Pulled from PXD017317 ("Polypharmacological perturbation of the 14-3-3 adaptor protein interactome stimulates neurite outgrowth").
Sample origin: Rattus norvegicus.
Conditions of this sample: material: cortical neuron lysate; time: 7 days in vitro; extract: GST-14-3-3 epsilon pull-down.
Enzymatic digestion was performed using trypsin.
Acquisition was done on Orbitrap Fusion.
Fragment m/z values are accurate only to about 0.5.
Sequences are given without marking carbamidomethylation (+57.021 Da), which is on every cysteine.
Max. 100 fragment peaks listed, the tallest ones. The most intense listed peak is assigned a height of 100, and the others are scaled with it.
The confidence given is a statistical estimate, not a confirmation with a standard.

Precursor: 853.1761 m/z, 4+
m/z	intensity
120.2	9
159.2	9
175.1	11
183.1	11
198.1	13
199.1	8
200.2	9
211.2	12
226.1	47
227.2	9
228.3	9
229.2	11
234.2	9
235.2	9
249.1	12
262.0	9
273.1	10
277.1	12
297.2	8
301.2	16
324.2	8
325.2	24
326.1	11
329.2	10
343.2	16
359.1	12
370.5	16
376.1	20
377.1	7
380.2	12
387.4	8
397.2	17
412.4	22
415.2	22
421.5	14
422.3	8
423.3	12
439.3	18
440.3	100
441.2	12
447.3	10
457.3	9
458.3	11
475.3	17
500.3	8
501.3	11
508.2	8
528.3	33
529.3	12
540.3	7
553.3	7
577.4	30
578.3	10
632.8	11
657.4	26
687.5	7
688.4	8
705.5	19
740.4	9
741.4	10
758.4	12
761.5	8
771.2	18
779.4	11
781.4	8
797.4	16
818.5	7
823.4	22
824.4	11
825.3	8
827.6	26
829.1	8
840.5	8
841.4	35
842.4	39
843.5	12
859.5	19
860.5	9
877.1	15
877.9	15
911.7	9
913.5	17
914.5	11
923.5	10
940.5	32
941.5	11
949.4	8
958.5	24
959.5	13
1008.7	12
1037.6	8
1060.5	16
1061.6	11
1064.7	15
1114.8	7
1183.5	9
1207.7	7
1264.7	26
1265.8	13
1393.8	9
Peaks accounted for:
* 175.1 = y1+ +R
* 343.2 = y3+ +PA
* 440.3 = y4+ +P
* 577.4 = y5+ +H
* 705.5 = y6+ +Q
* 913.5 = y8+ +AH
* 457.3 = y8++
* 1060.5 = y9+ +F
* 1207.7 = y10+ +F
* 1264.7 = y11+ +G
* 1393.8 = y12+ +E
* 771.2 = y13++ +F
* 827.6 = y14++ +I
* 877.1 = y15++ +V
* 301.2 = b2+ +HY
* 415.2 = b3+ +N
* 528.3 = b4+ +L
* 657.4 = b5+ +E
* 329.2 = b5++
* 758.4 = b6+ +T
* 859.5 = b7+ +T
* 958.5 = b8+ +V
* 423.3 = y4-NH3+
* 687.5 = y6-H2O+
* 688.4 = y6-NH3+
* 397.2 = b3-H2O+
* 740.4 = b6-H2O+
* 741.4 = b6-NH3+
* 841.4 = b7-H2O+
* 940.5 = b8-H2O+
* 1037.6 = b9-H2O+
* 387.4 = a3+
* 500.3 = a4+
* 842.4 = y7+ or b7-NH3+
* 1064.7 = y18++ or b18-H2O++
* 120.2 = imm(F)
* 441.2 = y4+ isotope
* 529.3 = b4+ isotope
* 578.3 = y5+ isotope
* 860.5 = b7+ isotope
* 914.5 = y8+ isotope
* 941.5 = b8-H2O+ isotope
* 959.5 = b8+ isotope
* 1061.6 = y9+ isotope
* 1265.8 = y11+ isotope
Rank 1: HYNLETTVPQVNNFVIFEGFFAHQHPPAR
Probability correct: 99%
Molecular formula: C159H225N43O42; Calculated monoisotopic mass: 3408.6792 Da; Backbone bonds with an ion: 20 of 28; From protein: Alpha-tubulin N-acetyltransferase 1 (Atat1, A6KT74); Position in protein: 170-198; Precursor neutral mass: 3408.675 Da